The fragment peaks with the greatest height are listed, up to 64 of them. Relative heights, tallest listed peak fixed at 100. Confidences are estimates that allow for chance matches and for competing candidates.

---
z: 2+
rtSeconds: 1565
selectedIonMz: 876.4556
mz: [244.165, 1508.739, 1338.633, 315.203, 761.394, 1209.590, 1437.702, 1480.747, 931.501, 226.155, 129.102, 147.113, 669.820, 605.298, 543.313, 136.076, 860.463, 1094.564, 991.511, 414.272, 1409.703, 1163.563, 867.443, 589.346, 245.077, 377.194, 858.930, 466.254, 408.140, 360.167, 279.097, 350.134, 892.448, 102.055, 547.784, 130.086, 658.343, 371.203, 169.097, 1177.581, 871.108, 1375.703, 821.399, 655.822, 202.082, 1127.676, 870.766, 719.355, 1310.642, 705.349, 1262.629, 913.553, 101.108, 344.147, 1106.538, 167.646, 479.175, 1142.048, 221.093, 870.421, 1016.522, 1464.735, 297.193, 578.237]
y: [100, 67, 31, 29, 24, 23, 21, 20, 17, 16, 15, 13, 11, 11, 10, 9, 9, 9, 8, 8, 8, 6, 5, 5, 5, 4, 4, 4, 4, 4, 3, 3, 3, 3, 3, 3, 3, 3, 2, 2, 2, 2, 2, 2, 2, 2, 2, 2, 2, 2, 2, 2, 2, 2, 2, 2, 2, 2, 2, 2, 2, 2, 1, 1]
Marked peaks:
m/z 147.113: y1 +K
m/z 244.165: y2 +P
m/z 315.203: y3 +A
m/z 414.272: y4 +V
m/z 543.313: y5 +E
m/z 658.343: y6 +D
m/z 821.399: y7 +Y
m/z 892.448: y8 +A
m/z 991.511: y9 +V
m/z 1106.538: y10 +D
m/z 1163.563: y11 +G
m/z 1262.629: y12 +V
m/z 1375.703: y13 +I
m/z 221.093: b2 +GY
m/z 377.194: b3 +R
m/z 589.346: b5 +IV
m/z 761.394: b7 +GD
m/z 860.463: b8 +V
m/z 931.501: b9 +A
m/z 466.254: b9^2+
m/z 1094.564: b10 +Y
m/z 547.784: b10^2+
m/z 1209.590: b11 +D
m/z 605.298: b11^2+
m/z 1338.633: b12 +E
m/z 669.820: b12^2+
m/z 1437.702: b13 +V
m/z 719.355: b13^2+
m/z 1508.739: b14 +A
m/z 129.102: y1-H2O
m/z 130.086: y1-NH3
m/z 226.155: y2-H2O
m/z 297.193: y3-H2O
m/z 360.167: b3-NH3
m/z 1310.642: a12
m/z 1409.703: a13
m/z 1480.747: a14
m/z 867.443: p-H2O^2+
m/z 169.097: int(AP)
m/z 245.077: int(DE)
m/z 279.097: int(YD)
m/z 344.147: int(DEV)
m/z 350.134: int(AYD)
m/z 408.140: int(YDE)
m/z 479.175: int(AYDE)
m/z 101.108: Imm-K
m/z 102.055: Imm-E
m/z 136.076: Imm-Y
Proposed peptides:
  GYRIVGDVAYDEVAPK	firm, 99%
Calculated monoisotopic mass: 1750.8890 Da; Error: +4.4 ppm; Matched intensity: 94%; Source protein: Bifunctional protein FolD (folD, B2UM17); Position in protein: 243-258; Precursor neutral mass: 1750.897 Da

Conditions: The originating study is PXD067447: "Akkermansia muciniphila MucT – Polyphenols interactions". Organism of origin: Akkermansia muciniphila ATCC BAA-835. Conditions of this sample: strain: MucT (ATCC BAA-835); material: cells; medium: basal medium; treatment: vehicle control; time: 21 h. Protease used: trypsin. The measurements used Orbitrap Exploris 480 as the mass spectrometer and HCD for fragmentation.